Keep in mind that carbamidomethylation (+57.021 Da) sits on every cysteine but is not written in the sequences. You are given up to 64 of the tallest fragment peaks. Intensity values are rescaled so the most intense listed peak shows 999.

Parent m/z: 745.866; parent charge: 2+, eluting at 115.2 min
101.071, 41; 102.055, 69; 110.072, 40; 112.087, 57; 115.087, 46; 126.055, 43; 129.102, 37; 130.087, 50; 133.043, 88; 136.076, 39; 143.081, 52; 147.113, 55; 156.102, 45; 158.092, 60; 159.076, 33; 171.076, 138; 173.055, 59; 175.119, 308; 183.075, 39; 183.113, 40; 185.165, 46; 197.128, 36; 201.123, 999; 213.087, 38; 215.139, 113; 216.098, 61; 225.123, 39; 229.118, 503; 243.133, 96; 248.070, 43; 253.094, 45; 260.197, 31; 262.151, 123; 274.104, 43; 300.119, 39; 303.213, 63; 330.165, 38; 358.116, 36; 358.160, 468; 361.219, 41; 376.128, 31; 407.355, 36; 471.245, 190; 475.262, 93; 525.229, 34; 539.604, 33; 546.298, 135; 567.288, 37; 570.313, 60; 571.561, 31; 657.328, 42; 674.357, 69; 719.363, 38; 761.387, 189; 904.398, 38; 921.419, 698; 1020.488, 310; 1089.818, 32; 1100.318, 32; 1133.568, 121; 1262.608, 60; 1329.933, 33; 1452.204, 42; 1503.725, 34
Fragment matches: 101.071 (Imm-Q); 102.055 (Imm-E); 112.087 (Imm-R-NH3); 133.043 (Imm-C(cam)); 158.092 (y1-NH3); 175.119 (y1); 201.123 (a2); 215.139 (internal IE-CO); 216.098 (internal SQ); 225.123 (internal IE-H2O); 229.118 (b2); 243.133 (internal IE); 248.070 (internal CS); 262.151 (y2); 330.165 (a3); 358.116 (internal CSQ-H2O); 358.160 (b3); 361.219 (y3); 376.128 (internal CSQ); 471.245 (b4); 475.262 (y4); 546.298 (y5); 567.288 (y10++); 570.313 (b5); 657.328 (y6-NH3); 674.357 (y6); 761.387 (y7); 904.398 (y8-NH3); 921.419 (y8); 1020.488 (y9); 1133.568 (y10); 1262.608 (y11)
Suggested sequence: DIELVCSQANVSR
Conf.: 0.99
Calculated mass: 1489.7195 Da; Bond coverage: 11 of 12; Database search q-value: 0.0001; Source protein: BMA-ICD-2, isoform b (bma-icd-2, A0A0J9XPL1); Position in protein: 189-201; Taxon: Brugia malayi; Order taken from the database: D1-I2

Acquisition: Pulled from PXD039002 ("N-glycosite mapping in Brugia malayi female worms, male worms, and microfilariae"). The origin of the sample is Brugia malayi. The proteins were cleaved with trypsin. Note that the instrument was Q Exactive.